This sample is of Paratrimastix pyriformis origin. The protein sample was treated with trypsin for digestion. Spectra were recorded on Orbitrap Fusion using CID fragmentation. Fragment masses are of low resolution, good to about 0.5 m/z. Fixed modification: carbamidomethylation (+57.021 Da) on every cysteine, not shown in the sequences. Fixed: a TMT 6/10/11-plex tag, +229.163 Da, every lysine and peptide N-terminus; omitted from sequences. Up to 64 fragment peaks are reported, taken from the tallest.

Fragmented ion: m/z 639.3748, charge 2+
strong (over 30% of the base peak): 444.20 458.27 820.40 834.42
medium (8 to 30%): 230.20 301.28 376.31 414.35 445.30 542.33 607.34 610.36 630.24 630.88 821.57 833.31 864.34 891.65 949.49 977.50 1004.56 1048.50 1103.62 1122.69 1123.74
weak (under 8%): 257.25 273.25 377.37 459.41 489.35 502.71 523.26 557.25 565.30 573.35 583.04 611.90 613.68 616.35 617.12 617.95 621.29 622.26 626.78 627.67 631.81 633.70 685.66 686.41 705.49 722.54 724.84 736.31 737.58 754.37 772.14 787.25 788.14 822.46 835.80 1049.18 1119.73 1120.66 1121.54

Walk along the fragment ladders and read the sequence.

Charge 2+ and m/z 639.3748 put the neutral mass of the precursor at 1276.735 Da.

y series | from C-terminus | start H2O + H+ (19.018):
y? 458.27: +439.25 = an unresolved gap
y? 573.35: +115.08 = D
y? 736.31: +162.96 = Y
y? 864.34: +128.03 = Q
y? 977.50: +113.16 = L/I
Going from the last y ion to the whole peptide (MH+): 300.24 = A with the terminal +229.16

b ladder, starting at 1.007 for a proton, read from the N-terminus:
b1 301.28: +300.27 = A with the terminal +229.16
b2 414.35: +113.07 = L/I
b3 542.33: +127.98 = Q
b4 705.49: +163.16 = Y
b5 820.40: +114.91 = D
b7 1004.56: +184.16 = tentatively A + L/I, or P + S, order unknown
b8 1103.62: +99.06 = V
Spacing between the final b ion and MH+ minus water: 156.11 = R

So far the sequence reads ALQYD<gap 184.16>VR, with masses in place of the unread parts. Read L as L or I.

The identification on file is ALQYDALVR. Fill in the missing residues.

184.16: AL, 184.121 by calculation
The peptide's calculated mass is 1276.734 Da.

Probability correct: 99%
Annotation: 458.27 = y4, 573.35 = y5 +D, 736.31 = y6 +Y, 864.34 = y7 +Q, 977.50 = y8 +L, 489.35 = y8²⁺, 301.28 = b1 +A, 414.35 = b2 +L, 542.33 = b3 +Q, 705.49 = b4 +Y, 820.40 = b5 +D, 1004.56 = b7 +AL, 1103.62 = b8 +V, 273.25 = a1, 630.24 = precursor-H2O²⁺, 459.41 = y4 iso1, 821.57 = b5 iso1